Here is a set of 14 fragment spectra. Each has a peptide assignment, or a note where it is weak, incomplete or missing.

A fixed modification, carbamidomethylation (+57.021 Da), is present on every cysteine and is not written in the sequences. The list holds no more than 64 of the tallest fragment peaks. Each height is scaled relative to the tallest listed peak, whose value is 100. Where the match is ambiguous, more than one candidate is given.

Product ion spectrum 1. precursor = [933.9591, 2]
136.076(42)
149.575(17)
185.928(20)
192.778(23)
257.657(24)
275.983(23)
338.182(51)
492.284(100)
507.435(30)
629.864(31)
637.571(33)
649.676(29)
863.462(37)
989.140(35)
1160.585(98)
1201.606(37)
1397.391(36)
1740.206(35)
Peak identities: no ion series assigned
Peptide matches: unknown

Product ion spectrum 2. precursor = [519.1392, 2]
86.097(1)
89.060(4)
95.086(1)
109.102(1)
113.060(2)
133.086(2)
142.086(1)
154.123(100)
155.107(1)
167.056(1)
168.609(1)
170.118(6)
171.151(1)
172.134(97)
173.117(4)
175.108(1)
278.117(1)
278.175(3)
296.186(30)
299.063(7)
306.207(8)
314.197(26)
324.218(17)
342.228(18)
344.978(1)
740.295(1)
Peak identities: no ion series assigned
Peptide matches: unknown

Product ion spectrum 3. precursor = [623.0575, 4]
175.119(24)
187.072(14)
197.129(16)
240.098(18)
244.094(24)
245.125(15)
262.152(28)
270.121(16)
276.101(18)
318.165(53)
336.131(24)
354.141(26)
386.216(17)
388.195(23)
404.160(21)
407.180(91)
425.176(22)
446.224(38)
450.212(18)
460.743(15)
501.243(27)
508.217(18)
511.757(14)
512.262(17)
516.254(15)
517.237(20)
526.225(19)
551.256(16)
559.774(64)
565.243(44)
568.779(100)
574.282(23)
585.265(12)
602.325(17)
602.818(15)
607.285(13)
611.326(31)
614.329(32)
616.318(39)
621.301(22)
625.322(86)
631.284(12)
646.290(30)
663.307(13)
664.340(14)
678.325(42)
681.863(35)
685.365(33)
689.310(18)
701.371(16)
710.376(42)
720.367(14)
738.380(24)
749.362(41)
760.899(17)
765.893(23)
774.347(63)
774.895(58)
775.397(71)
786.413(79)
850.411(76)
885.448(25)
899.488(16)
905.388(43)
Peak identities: no ion series assigned
Peptide matches: no reliable match

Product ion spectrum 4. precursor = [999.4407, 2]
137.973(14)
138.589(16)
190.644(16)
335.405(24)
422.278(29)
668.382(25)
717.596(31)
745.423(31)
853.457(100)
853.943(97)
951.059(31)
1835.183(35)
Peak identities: no ion series assigned
Peptide matches: unknown

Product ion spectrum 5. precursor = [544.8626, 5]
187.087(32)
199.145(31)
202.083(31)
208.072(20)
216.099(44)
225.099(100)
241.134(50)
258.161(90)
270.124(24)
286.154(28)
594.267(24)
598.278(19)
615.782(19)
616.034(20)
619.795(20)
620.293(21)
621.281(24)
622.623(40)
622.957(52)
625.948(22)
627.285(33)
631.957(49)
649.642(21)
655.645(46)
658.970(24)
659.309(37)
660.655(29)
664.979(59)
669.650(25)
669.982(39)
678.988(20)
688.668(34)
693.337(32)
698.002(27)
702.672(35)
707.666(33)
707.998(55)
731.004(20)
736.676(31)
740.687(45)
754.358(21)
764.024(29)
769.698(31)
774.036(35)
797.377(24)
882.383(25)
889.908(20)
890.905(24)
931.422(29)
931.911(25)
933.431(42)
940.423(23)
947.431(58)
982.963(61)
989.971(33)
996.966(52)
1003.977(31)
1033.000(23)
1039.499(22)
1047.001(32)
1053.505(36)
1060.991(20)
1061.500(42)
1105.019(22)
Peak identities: no ion series assigned
Peptide matches: no peptide assigned

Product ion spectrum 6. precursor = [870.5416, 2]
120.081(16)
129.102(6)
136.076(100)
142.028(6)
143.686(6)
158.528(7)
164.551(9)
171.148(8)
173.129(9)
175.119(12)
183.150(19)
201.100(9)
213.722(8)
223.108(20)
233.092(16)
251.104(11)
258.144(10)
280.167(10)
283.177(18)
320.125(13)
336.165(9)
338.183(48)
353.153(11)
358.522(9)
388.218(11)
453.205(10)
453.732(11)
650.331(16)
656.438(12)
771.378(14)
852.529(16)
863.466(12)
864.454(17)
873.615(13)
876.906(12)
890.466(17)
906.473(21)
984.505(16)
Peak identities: no ion series assigned
Peptide matches: none found

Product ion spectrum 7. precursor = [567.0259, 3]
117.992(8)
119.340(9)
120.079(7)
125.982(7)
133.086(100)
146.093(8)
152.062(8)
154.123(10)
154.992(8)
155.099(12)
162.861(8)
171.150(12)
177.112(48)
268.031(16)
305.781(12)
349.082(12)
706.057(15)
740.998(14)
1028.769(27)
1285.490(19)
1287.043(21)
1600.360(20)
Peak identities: no ion series assigned
Peptide matches: no reliable match

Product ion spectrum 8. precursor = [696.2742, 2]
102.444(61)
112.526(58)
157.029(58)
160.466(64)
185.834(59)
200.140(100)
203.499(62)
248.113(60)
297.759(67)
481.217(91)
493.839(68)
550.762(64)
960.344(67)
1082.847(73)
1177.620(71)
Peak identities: no ion series assigned
Peptide matches: unknown

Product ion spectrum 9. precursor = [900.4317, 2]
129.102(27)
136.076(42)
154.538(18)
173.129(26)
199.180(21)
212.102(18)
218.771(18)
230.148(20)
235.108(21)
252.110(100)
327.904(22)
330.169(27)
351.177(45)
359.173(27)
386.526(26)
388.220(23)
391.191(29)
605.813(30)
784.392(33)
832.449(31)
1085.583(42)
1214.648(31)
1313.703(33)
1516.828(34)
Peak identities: no ion series assigned
Peptide matches: unidentified

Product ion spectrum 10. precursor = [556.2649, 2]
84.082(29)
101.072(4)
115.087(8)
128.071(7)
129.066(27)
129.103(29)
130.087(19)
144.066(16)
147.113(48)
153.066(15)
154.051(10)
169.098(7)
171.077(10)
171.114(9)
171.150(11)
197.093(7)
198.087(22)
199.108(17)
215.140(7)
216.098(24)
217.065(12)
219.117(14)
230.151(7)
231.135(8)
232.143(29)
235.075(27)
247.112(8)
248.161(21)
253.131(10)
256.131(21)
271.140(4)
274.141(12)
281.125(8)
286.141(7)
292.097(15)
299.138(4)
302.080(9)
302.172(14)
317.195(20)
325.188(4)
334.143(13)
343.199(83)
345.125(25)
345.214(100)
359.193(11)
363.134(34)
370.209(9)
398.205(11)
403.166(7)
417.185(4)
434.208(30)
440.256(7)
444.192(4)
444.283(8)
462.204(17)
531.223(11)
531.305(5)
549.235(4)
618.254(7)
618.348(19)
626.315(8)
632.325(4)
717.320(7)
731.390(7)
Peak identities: {"147.113": "y1", "248.161": "y2", "345.214": "y3", "444.283": "y4", "129.103": "y1-H2O", "130.087": "y1-NH3", "230.151": "y2-H2O", "231.135": "y2-NH3", "731.390": "y7-H3PO4", "434.208": "b9-H3PO4 2+", "84.082": "imm(K-NH3)"}
Peptide matches:
  KPGS[Phospho]M[Oxidation]AVPTK - 0.98
Formula: C44H79N12O17PS
Residues whose order the peaks leave open: K1-A6

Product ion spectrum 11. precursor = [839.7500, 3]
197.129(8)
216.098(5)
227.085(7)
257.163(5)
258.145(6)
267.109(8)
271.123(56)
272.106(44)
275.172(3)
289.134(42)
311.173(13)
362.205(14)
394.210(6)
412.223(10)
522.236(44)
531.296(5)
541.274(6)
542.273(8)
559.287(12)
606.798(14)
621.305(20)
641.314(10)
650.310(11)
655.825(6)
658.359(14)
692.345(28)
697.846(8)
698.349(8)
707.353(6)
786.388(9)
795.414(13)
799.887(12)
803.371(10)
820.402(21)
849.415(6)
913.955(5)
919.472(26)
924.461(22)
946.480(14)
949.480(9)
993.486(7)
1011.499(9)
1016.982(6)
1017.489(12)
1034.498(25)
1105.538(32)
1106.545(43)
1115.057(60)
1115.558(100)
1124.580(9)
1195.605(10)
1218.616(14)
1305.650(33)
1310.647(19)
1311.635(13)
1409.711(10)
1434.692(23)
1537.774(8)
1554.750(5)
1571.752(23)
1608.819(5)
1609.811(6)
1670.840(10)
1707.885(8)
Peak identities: no ion series assigned
Peptide matches: no confident match

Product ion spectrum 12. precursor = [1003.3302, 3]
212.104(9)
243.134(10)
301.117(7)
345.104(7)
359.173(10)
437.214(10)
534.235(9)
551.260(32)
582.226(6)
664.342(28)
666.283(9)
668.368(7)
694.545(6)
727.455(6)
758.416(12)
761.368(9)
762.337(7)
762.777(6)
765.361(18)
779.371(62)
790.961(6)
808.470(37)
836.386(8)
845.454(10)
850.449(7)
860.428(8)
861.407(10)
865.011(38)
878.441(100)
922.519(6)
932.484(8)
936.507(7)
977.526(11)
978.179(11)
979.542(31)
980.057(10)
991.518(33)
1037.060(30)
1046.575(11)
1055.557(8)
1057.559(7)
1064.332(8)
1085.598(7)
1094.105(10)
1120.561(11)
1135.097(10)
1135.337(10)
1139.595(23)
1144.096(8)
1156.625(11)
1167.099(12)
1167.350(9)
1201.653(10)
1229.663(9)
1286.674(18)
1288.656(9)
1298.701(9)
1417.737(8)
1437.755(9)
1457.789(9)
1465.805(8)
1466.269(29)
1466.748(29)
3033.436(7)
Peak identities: no ion series assigned
Peptide matches: no confident match

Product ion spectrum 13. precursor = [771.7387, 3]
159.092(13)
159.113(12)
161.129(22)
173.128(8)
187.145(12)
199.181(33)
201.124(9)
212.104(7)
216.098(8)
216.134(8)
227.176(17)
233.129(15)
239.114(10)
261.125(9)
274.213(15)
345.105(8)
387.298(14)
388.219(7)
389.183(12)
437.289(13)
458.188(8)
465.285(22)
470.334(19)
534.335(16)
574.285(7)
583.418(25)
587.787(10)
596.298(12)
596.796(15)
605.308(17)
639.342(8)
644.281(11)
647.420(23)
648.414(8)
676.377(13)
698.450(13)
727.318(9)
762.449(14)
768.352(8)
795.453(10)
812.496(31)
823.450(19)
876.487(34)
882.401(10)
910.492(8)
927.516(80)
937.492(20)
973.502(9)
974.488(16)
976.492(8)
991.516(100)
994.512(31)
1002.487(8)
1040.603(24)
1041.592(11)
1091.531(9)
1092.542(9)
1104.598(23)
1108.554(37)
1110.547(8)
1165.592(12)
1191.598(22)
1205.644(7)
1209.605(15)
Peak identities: no ion series assigned
Peptide matches: no peptide assigned

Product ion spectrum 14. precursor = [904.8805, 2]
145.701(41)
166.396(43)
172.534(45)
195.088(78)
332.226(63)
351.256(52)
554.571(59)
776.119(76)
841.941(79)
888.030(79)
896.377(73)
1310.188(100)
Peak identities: no ion series assigned
Peptide matches: none found

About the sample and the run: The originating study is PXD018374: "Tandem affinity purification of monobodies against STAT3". Source species: Homo sapiens. Tandem affinity purification of tagged monobodies against STAT3 from two human leukemia cell lines to test target specificity. Each lane of the SDS-PAGE gel was cut into 4 slices, giving 16 samples. The design is an affinity-enrichment experiment using two monobodies in Jurkat and K562 cells. The mass spectrometer used for acquisition was Q Exactive.